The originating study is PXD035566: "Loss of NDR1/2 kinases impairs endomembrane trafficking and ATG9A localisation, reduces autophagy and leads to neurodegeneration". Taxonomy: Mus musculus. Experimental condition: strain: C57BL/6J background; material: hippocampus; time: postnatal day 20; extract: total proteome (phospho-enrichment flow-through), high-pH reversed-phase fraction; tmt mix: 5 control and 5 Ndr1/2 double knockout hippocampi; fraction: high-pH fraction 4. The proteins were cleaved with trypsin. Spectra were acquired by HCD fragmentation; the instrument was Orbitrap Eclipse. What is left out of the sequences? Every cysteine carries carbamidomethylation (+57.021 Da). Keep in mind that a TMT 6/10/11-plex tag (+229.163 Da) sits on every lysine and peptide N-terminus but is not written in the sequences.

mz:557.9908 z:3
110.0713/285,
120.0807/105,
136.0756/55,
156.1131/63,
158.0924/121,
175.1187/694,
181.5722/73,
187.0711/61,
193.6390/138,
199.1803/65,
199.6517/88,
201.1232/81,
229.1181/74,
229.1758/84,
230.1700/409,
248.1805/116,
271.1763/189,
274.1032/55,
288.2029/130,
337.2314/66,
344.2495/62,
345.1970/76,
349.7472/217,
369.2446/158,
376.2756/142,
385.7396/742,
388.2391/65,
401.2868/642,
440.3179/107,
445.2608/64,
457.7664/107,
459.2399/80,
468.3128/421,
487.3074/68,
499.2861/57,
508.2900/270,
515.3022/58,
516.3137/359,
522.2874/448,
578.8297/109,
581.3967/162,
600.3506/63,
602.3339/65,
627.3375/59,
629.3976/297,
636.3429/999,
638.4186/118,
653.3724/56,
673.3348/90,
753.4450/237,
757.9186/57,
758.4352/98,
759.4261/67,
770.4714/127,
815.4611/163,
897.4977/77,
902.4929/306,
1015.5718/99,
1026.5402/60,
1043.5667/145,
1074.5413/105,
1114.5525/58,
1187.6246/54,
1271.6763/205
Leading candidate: RVLGDSGELDILR (0.99)
Bonds covered: 11 of 12
Source protein: Sodium channel protein type 8 subunit alpha (Scn8a, Q9WTU3)
Location: 1852-1864
Organism: Mus musculus
Explained peaks: 158.0924 y1-NH3 | 175.1187 y1 | 187.0711 internal-GE | 193.6390 b1^2 | 201.1232 internal-LD-CO | 229.1181 internal-LD | 230.1700 cleaved tag | 271.1763 y2-NH3 | 274.1032 internal-SGE | 288.2029 y2 | 385.7396 b5^2 | 401.2868 y3 | 457.7664 b7^2 | 468.3128 b2-NH3 | 499.2861 y4-NH3 | 516.3137 y4 | 522.2874 b8^2 | 578.8297 b9^2 | 581.3967 b3-NH3 | 627.3375 b10-H2O^2 | 629.3976 y5 | 636.3429 b10^2 | 638.4186 b4-NH3 | 753.4450 b5-NH3 | 758.4352 y6 | 770.4714 b5 | 815.4611 y7 | 897.4977 b7-NH3 | 902.4929 y8 | 1015.5718 a8 | 1026.5402 b8-NH3 | 1043.5667 b8 | 1074.5413 y10 | 1187.6246 y11 | 1271.6763 b10